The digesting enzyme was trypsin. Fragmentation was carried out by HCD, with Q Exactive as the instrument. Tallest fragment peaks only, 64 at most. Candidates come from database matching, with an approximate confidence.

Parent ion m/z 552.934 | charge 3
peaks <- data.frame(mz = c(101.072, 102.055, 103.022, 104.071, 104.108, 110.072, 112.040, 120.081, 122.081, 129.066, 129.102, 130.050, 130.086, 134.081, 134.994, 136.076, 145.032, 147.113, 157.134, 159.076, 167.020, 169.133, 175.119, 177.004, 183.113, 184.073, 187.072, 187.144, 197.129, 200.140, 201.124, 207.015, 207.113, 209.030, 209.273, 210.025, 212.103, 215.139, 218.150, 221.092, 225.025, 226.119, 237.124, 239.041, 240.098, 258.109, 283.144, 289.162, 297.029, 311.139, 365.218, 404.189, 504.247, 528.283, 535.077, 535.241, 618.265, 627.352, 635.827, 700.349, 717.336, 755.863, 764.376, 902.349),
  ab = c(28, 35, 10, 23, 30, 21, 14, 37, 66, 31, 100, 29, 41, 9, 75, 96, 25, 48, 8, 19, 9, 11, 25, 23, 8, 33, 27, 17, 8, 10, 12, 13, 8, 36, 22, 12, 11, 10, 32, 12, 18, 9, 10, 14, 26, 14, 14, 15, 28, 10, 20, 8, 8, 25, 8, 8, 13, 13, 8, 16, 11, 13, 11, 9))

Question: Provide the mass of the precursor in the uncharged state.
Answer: It comes to 1655.780 Da, via (m/z − 1.00728) × 3.

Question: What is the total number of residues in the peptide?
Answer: Residues: 13.

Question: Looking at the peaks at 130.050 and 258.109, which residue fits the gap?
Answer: The two peaks differ by 128.059; this matches glutamine (Q), residue mass 128.059.

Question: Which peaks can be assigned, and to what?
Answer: 147.113 = y1+ +K, 218.150 = y2+ +A, 365.218 = y3+ +F, 183.113 = y3++, 528.283 = y4+ +Y, 627.352 = y5+ +V, 635.827 = y10++, 700.349 = y11++ +E, 764.376 = y12++ +Q, 130.050 = b1+ +[Acetyl]-S, 258.109 = b2+ +Q, 902.349 = b7+, 129.102 = y1-H2O+, 130.086 = y1-NH3+, 200.140 = y2-H2O+, 201.124 = y2-NH3+, 755.863 = y12-NH3++, 240.098 = b2-H2O+, 102.055 = a1+, 101.072 = imm. Q, 120.081 = imm. F, 136.076 = imm. Y

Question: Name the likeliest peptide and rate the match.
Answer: [Acetyl]-SQEDREDKVYFAK (0.99)